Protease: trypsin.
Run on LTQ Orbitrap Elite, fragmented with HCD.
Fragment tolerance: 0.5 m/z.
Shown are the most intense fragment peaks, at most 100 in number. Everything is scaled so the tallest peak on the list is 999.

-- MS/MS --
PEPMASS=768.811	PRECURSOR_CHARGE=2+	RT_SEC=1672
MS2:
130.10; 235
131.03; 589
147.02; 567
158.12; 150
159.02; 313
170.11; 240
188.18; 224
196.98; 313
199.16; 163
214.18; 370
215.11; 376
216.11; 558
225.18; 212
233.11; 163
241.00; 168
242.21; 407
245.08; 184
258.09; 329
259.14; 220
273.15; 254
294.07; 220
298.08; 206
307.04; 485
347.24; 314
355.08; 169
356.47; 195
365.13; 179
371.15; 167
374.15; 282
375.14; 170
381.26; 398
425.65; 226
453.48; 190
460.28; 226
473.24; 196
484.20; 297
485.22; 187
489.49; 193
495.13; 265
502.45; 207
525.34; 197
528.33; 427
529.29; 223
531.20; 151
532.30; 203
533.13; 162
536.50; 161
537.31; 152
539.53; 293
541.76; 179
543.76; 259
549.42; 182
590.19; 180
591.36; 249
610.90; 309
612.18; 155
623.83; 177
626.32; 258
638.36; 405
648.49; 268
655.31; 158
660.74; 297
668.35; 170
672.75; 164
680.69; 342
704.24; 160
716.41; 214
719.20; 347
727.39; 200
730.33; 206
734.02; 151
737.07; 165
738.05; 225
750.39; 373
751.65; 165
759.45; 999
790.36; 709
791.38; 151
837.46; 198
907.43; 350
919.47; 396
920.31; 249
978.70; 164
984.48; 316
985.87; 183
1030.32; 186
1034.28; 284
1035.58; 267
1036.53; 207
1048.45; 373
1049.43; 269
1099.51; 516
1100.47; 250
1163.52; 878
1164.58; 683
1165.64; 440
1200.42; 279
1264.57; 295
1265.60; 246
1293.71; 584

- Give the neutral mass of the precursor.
  It comes to 1535.607 Da, via (m/z − 1.00728) × 2.

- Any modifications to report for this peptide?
  Yes, namely oxidation on M9.

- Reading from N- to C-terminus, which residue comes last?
  Lysine (K)

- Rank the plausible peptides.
  SANTDEEDM[Oxidation]FSFK 99%

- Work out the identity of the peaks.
  1163.52 -> y9+; 790.36 -> y6+; 1164.58 -> y9+ isotope; 131.03 -> a2+; 147.02 -> y1+; 528.33 -> y4+; 381.26 -> y3+; 919.47 -> y7+; 1048.45 -> y8+; 159.02 -> b2+; 1264.57 -> y10+; 374.15 -> b4+; 1049.43 -> y8+ isotope; 273.15 -> b3+; 920.31 -> y7+ isotope; 1265.60 -> y10+ isotope; 130.10 -> y1-NH3+; 460.28 -> y7++; 730.33 -> b7-NH3+; 245.08 -> a3+; 791.38 -> y6+ isotope

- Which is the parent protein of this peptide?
  ABC3 transporter permease C-terminal domain-containing protein (Ccel_0856, B8I8J5, Ruminiclostridium cellulolyticum), residues 62 to 74.

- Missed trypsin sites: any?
  None were missed.